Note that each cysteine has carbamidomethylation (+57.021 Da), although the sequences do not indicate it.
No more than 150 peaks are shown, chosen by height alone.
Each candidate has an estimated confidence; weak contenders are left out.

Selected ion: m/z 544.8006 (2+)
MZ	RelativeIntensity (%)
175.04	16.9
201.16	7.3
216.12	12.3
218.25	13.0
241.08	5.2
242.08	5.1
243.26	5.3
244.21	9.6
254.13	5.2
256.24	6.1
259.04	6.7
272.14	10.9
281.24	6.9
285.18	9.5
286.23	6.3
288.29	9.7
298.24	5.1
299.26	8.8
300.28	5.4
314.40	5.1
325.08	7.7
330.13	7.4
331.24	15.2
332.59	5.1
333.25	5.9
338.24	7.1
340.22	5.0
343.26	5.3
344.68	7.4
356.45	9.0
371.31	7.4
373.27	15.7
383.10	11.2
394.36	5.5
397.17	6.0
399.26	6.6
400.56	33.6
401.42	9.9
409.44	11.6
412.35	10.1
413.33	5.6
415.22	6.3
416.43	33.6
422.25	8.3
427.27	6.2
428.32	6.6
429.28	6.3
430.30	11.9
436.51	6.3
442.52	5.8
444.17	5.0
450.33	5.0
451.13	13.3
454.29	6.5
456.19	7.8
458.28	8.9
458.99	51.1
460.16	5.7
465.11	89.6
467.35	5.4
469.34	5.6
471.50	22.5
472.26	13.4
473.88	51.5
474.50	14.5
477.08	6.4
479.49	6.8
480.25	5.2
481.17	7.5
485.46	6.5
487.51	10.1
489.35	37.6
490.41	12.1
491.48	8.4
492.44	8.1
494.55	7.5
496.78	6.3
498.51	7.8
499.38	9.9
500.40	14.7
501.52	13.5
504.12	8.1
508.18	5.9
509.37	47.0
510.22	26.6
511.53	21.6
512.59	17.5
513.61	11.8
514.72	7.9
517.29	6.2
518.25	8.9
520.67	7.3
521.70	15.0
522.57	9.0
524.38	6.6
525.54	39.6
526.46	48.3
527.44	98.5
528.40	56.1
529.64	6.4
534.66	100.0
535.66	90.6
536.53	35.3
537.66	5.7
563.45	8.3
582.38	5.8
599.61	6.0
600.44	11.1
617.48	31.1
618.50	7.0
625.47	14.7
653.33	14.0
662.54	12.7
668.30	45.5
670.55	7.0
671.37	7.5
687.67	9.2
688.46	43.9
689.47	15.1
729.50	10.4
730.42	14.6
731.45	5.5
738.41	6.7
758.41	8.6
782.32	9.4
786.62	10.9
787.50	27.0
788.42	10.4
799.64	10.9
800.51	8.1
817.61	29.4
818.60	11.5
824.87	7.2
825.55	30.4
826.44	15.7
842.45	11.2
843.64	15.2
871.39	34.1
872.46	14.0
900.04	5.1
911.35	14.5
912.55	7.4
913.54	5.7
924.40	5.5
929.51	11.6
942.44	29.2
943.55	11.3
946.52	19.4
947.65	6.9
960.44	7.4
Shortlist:
#1 AAEEAKSAIAK 0.99
Mods: none; Calculated monoisotopic mass: 1087.5873 Da; Bond coverage: 9 of 10; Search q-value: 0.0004; Neutral mass: 1087.587 Da
Labelled peaks:
y2-17	201.16
y2	218.25
a3	244.21
b3-18	254.13
b3	272.14
y3	331.24
a4	373.27
b4-18	383.10
y8^2	409.44
b5-18	454.29
y9^2	473.88
y5	489.35
y5+i	490.41
y10^2	509.37
b6-18	582.38
b6 or y6-17	600.44
y6	617.48
y6+i	618.50
y7	688.46
y7+i	689.47
b8	758.41
y8	817.61
y8+i	818.60
b9	871.39
b9+i	872.46
b10	942.44
b10+i	943.55
y9	946.52
y9+i	947.65

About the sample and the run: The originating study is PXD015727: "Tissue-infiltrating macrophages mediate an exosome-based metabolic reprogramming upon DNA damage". This sample is of Mus musculus origin. Sample conditions: run type: fraction series; material: bone marrow-derived macrophage conditioned medium; medium: serum-free medium; time: 24 hours culture; extract: SDS-PAGE gel slices, in-gel trypsin digest. The proteins were cleaved with trypsin. Instrument = LTQ Orbitrap. Fragment m/z values are accurate only to about 0.5.